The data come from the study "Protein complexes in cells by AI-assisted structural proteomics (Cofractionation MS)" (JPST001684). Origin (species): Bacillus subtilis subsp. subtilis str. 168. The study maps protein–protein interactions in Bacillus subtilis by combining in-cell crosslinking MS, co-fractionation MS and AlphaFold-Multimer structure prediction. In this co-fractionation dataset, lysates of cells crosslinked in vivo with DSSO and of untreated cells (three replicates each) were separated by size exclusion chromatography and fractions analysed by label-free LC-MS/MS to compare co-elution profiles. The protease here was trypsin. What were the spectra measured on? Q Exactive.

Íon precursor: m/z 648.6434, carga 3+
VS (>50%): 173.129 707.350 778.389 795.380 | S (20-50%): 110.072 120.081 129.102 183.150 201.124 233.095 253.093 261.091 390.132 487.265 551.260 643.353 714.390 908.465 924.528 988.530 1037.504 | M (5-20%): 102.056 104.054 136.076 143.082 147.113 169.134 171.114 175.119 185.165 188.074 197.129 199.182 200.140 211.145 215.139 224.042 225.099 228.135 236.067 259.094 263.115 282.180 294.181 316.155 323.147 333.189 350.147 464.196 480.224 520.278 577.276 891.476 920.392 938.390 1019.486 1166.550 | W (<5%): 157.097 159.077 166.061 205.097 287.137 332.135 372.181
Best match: SIDTSM(ox)GFTPLAGVAM(ox)GTR
Certainty: near certain
Mods: oxidation on M6 and oxidation on M16
Chemical formula: C81H134N22O29S2
Monoisotopic mass: 1942.9128 Da
Precursor error: -2.3 ppm
Bond coverage: 10 of 18
Source protein: Acetate kinase (ackA, P37877)
Position in protein: 221-239
Taxon: Bacillus subtilis
Order not shown by the fragments: S1-I2, T4-T9, G13-V14, G17-T18
Identified fragments:
Imm-M 104.054
Imm-F 120.081
a2 173.129
y1 175.119
b2 201.124
internal AGV 228.135
internal PLA 282.180
b3 316.155
y3 333.189
y4 480.224
y5-CH4SO 487.265
y5 551.260
y7-CH4SO 643.353
y7 707.350
y8-CH4SO 714.390
y8 778.389
y9 891.476
y10-CH4SO 924.528
b9-H2O 938.390
y10 988.530
b11 1166.550